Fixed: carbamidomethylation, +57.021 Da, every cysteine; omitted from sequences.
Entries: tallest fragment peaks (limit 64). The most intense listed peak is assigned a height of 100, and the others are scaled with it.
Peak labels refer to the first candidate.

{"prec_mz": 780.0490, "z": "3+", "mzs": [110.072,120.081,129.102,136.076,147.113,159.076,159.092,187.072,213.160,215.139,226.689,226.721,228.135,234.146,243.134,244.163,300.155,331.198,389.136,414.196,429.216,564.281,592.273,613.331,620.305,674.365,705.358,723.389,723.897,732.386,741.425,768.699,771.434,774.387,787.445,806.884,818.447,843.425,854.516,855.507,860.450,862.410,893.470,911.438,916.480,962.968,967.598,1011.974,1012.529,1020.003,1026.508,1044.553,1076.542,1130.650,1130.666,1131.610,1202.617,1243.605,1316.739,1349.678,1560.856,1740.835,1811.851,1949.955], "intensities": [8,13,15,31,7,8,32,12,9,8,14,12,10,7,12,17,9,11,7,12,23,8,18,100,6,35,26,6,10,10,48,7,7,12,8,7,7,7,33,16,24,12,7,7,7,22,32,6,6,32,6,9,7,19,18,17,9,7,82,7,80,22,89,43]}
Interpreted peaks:
ion	m/z
y1 +K	147.11
y2 +S	234.15
y6	732.39
y7 +Q	860.45
y10 +QTL	1202.62
y13²⁺ +MQE(+21.98)	806.88
y14 +Q	1740.84
y15 +A	1811.85
y16²⁺ +L	962.97
y17²⁺ +N	1020.00
y18²⁺ +L	1076.54
b2 +DA	187.07
b3 +L	300.16
b4 +N	414.20
y1-H2O	129.10
y7-NH3	843.43
y14-NH3²⁺	862.41
a2	159.08
precursor-NH3³⁺	774.39
Sequence: DALNLAQMQEQTLQLEQQSK, carrying a sodium ion in place of a proton (+21.982 Da) at an undetermined site (0.90)

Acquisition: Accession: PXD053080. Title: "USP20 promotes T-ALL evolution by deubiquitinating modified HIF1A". Species of origin: Homo sapiens. The study asks which substrates the deubiquitinase USP20 binds in T-cell acute lymphoblastic leukemia, with HIF1A as the candidate. Sample details: material: cell lysate immunoprecipitate; genotype: USP20-Flag overexpression; treatment: anti-Flag (USP20-Flag) pull-down. Protein cleavage by trypsin. Instrument | Orbitrap Exploris 480. Peaks come from MaxQuant's processed lists, in which most multiply charged fragments are given as 1+.